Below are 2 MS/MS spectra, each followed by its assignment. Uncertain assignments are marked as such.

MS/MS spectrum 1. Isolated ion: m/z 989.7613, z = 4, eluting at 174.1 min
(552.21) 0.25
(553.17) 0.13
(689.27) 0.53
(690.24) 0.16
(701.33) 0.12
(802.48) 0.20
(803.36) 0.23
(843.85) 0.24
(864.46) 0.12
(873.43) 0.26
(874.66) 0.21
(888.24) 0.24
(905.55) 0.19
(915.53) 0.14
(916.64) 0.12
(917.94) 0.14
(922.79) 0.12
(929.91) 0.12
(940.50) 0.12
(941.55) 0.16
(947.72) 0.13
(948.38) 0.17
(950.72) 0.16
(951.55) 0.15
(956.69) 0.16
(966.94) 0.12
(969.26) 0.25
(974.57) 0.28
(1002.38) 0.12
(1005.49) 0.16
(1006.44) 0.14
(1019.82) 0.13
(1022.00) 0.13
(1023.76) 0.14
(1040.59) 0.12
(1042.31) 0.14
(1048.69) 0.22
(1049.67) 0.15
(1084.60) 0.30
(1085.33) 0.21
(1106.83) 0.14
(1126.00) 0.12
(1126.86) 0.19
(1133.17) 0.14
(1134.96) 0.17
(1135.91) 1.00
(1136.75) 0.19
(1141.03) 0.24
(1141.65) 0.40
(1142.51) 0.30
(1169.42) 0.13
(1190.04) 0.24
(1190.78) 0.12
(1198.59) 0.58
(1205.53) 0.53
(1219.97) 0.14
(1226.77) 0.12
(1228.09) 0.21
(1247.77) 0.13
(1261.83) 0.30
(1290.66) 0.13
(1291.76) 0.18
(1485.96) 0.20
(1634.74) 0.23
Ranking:
1. [+229.1629]-IPNFWVTTFVNHPQVSALLGEEDEEALHYLTR selected as M+1 (prob. 65%)
2. [+229.1629]-IPNFWVTTFVN[+0.9840]HPQVSALLGEEDEEALHYLTR (prob. 10%)
3. [+229.1629]-IPNFWVTTFVNHPQ[+0.9840]VSALLGEEDEEALHYLTR (prob. 5%)
Precursor neutral mass: 3955.016 Da (M+1 peak)
Assigned peaks (first sequence): y20^2 1135.91 | y5 689.27 | b17^2 1084.60 | y7 873.43 | y4 552.21 | b18^2 1141.03 | y6 802.48 | y5 13C 690.24 | b15^2 1005.49 | y27^3 1023.76 | b21^2 1290.66 | y8 1002.38 | y16^2 929.91 | b4 701.33

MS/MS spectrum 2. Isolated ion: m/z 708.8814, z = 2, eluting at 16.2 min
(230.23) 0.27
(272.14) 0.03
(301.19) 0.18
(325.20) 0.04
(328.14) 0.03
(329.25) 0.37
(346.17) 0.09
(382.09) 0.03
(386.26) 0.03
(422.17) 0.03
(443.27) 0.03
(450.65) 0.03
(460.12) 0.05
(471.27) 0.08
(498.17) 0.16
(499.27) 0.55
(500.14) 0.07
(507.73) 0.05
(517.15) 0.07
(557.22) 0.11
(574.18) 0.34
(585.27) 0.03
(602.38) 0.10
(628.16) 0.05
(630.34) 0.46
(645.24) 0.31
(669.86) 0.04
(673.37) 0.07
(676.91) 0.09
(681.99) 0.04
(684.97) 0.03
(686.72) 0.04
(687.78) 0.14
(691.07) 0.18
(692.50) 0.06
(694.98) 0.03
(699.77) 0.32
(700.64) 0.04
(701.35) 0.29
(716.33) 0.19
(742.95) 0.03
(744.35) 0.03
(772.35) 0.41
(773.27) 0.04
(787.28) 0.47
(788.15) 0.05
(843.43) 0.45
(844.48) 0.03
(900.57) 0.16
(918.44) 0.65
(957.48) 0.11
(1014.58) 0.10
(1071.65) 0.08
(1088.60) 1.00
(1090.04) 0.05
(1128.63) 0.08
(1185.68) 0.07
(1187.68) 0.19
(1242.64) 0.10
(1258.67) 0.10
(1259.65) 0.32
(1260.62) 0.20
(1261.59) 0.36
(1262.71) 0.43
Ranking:
1. [+229.1629]-VK[+42.0106]MAAAGGGGGGGR (prob. 99%)
Mods: a TMT 6/10/11-plex tag on the N-terminus and acetylation on K2; Calculated mass: 1415.7506 Da; Precursor error: -1.7 ppm; Precursor neutral mass: 1415.748 Da
Assigned peaks: y13 1088.60 | y12 918.44 | b2 499.27 | y11 787.28 | b3 630.34 | b6 843.43 | b5 772.35 | b1 329.25 | y8 574.18 | p-18^2 699.77 | y9 645.24 | b4 701.35 | y10 716.33 | a1 301.19 | b7 900.57 | b8 957.48 | y8-17 557.22 | b13 1242.64 | b9 1014.58 | a3 602.38 | y4 346.17 | a2 471.27 | b10 1071.65 | b11 1128.63 | y7 517.15 | a4 673.37 | b12 1185.68 | b9^2 507.73 | y9-17 628.16 | y11 13C 788.15 | y6 460.12 | b5 13C 773.27 | y3-17 272.14 | a5 744.35 | b6 13C 844.48 | y4-18 328.14

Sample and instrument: In terms of species, the sample is from Homo sapiens. Paired high grade serous ovarian cancer cell lines taken from three patients before and after acquiring platinum resistance were treated with carboplatin (8 and 24 hours) or vehicle, in biological triplicate, and profiled by multiomics to find pathways linked to resistance. These runs are the acetylome of the cell lines, multiplexed as six TMT-10plex groups, each with a pooled bridge channel. Recorded for this sample: material: cells; health: high grade serous ovarian cancer; extract: acetyl-lysine peptide enrichment (acetylome); multiplexed conditions: cell line pairs (platinum-sensitive and resistant), carboplatin 8 h, 24 h or vehicle, plus bridge channel. The peptides result from digestion with trypsin. Instrument: Orbitrap Fusion; fragmentation: CID. Expect fragment mass errors of up to 0.5 m/z.